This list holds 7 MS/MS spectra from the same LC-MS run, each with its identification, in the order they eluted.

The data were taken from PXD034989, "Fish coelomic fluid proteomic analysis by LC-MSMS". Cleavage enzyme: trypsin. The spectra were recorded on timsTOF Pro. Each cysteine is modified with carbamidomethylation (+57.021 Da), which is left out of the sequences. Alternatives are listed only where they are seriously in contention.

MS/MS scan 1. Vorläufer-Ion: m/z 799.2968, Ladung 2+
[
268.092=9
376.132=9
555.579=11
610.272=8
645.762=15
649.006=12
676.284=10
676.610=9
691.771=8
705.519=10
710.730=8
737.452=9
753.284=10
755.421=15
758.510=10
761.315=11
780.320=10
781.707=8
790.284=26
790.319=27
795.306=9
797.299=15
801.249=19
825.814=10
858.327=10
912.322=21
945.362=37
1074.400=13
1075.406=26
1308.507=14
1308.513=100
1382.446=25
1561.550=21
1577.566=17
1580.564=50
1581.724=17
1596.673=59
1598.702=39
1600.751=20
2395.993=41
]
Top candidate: CEPHESTCYDDGK - 90%
Modifications: only the fixed ones
Calculated monoisotopic mass: 1596.5821 Da
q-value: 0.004
Fragment assignments:
  645.762 y11-18^2+
  790.284 p-18^2+
  858.327 y7
  945.362 y8
  1074.400 y9
  1308.513 y11

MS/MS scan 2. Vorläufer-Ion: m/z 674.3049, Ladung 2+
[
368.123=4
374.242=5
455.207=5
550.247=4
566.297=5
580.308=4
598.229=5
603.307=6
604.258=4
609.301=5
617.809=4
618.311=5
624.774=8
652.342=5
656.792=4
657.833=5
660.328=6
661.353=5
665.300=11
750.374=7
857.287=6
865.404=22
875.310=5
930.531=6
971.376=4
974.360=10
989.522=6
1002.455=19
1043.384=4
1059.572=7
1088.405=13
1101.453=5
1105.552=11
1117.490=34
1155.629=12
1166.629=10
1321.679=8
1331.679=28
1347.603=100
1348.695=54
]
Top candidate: VMDHDFNDNLK - 99%
Modifications: none
Calculated monoisotopic mass: 1346.5925 Da
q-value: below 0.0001
Fragment assignments:
  374.242 y3
  550.247 y9-18^2+
  598.229 b5
  603.307 y5
  624.774 y10^2+
  665.300 p-18^2+
  750.374 y6
  865.404 y7
  974.360 b8
  1002.455 y8
  1088.405 b9
  1117.490 y9
  1347.603 p

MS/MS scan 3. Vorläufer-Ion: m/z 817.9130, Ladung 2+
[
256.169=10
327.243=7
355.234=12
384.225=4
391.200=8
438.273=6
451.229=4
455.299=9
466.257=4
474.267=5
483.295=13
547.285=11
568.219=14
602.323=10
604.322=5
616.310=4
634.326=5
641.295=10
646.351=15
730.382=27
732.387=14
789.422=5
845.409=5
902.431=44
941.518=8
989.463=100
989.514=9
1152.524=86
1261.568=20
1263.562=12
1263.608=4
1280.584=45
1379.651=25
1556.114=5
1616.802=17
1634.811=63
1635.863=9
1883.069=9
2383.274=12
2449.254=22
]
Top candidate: VGVVQYSGDGAQEAVR - 99%
Modifications: none
Calculated monoisotopic mass: 1633.8060 Da
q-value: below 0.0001
Fragment assignments:
  355.234 b4
  384.225 internal GVVQ
  391.200 internal VQY
  455.299 a5
  474.267 y4
  483.295 b5
  602.323 y5
  646.351 b6
  730.382 y7
  845.409 y8
  902.431 y9
  989.463 y10
  1152.524 y11
  1263.562 y12-17
  1280.584 y12
  1379.651 y13
  1634.811 p

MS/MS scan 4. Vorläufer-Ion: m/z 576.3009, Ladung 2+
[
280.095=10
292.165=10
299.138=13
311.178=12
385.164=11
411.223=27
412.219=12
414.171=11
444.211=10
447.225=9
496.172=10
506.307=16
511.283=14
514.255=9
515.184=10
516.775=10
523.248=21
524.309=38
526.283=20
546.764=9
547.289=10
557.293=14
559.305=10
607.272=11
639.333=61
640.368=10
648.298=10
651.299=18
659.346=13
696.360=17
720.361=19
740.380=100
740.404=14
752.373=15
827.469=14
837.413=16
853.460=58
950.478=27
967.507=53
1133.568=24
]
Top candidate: SPNITDLTYK - 99%
Modifications: none
Calculated monoisotopic mass: 1150.5870 Da
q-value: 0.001
Fragment assignments:
  292.165 y2-18
  299.138 b3
  411.223 y3
  412.219 b4
  444.211 internal NITD
  524.309 y4
  639.333 y5
  740.380 y6
  853.460 y7
  950.478 y8-17
  967.507 y8

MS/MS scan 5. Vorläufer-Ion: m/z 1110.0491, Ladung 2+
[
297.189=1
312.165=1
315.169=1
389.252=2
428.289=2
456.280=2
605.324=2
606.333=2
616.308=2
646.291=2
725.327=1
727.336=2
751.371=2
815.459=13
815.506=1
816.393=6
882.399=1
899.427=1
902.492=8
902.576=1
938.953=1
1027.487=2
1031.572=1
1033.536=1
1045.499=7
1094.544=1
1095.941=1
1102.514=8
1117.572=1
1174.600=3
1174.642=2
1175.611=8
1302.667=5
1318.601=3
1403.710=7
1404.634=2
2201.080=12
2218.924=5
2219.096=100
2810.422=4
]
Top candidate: VGSVICEATQGSQSPLSETLR - 99%
Modifications: only the fixed ones
Calculated monoisotopic mass: 2218.0900 Da
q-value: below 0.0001
Fragment assignments:
  389.252 y3
  456.280 b5
  605.324 y5
  616.308 b6
  727.336 b7-18
  815.459 y7
  816.393 b8
  882.399 y16^2+
  899.427 b9-18
  902.492 y8
  938.953 y17^2+
  1027.487 b10-18
  1045.499 b10
  1102.514 b11
  1117.572 y10
  1174.600 y11
  1302.667 y12
  1403.710 y13
  1404.634 b14
  2219.096 p

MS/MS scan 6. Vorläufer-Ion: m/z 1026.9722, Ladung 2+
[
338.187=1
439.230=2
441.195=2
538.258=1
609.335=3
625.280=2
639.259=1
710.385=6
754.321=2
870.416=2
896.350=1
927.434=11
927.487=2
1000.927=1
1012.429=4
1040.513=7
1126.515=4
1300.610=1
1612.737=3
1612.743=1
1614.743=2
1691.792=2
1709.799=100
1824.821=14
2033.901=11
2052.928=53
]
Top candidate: DLDPPSECVLGCTGLTYR - 99%
Modifications: only the fixed ones
Calculated monoisotopic mass: 2051.9292 Da
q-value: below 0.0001
Fragment assignments:
  338.187 y2
  439.230 y3
  441.195 b4
  538.258 b5
  609.335 y5
  625.280 b6
  710.385 y6
  754.321 b7
  870.416 y7
  896.350 b8-18
  927.434 y8
  1040.513 y9
  1126.515 b10
  1612.743 y14
  1614.743 b15
  1691.792 y15-18
  1709.799 y15
  1824.821 y16
  2052.928 p

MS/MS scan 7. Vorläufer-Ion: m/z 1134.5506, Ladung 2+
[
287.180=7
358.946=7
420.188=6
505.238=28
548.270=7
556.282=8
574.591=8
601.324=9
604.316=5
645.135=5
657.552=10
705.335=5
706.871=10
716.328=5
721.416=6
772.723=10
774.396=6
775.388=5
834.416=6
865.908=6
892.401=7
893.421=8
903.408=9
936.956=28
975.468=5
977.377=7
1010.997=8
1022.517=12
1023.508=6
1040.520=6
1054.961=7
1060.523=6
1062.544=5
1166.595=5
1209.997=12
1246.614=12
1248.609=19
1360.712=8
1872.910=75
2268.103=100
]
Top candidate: TFFPETWIWDLVEVGESGR - 90%
Modifications: none
Calculated monoisotopic mass: 2267.0899 Da
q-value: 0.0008
Fragment assignments:
  505.238 y5
  604.316 y6
  705.335 b6-18
  716.328 y7-17
  936.956 y16^2+
  1022.517 b8
  1060.523 y10
  1246.614 y11
  1872.910 y16
  2268.103 p